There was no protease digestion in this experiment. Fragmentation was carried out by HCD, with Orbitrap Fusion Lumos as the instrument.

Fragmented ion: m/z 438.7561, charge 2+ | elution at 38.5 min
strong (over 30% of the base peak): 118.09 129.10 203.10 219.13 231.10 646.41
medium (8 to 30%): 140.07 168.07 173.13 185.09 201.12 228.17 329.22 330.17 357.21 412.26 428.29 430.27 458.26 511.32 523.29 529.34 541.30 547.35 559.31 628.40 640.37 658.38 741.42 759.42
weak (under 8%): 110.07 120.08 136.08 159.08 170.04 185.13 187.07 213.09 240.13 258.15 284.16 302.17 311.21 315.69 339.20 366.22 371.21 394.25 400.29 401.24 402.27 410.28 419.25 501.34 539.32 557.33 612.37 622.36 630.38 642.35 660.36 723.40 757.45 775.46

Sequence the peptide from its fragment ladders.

The neutral mass calculated from the precursor m/z 438.7561 and charge 2+ is 875.498 Da.

y series (read from the C-terminus; start 19.018, water plus a proton):
y1 118.09: +99.07 = V
y2 219.13: +101.04 = T
y4 419.25: +200.12 = a mass that would fit L/I + S, or T + V
y5 547.35: +128.10 = K
y6 646.41: +99.06 = V
y7 775.46: +129.05 = E
From: last y ion; to: whole peptide (MH+); difference: 101.04 = T

b ladder (N-terminus first), start = proton (1.007):
b2 231.10: +230.09 = a mass that would fit E + T, or M + V
b3 330.17: +99.07 = V
b4 458.26: +128.09 = K
b5 559.31: +101.05 = T
b6 658.38: +99.07 = V
b7 759.42: +101.04 = T
The last b ion falls 99.07 short of MH+ minus water, which corresponds to V

TEVKTVTV matches; calculated mass 875.496 Da.

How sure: 0.99
Identified fragments:
118.09  y1
201.12  y2-H2O
203.10  a2
213.09  b2-H2O
219.13  y2
228.17  VK internal
231.10  b2
302.17  a3
311.21  VKT-H2O internal
329.22  VKT internal
330.17  b3
339.20  EVK-H2O internal
357.21  EVK internal
371.21  b7-H2O++
401.24  y4-H2O
419.25  y4
428.29  VKTV internal
430.27  a4
458.26  b4
529.34  y5-H2O
541.30  b5-H2O
547.35  y5
559.31  b5
628.40  y6-H2O
630.38  a6
640.37  b6-H2O
646.41  y6
658.38  b6
741.42  b7-H2O
757.45  y7-H2O
759.42  b7
775.46  y7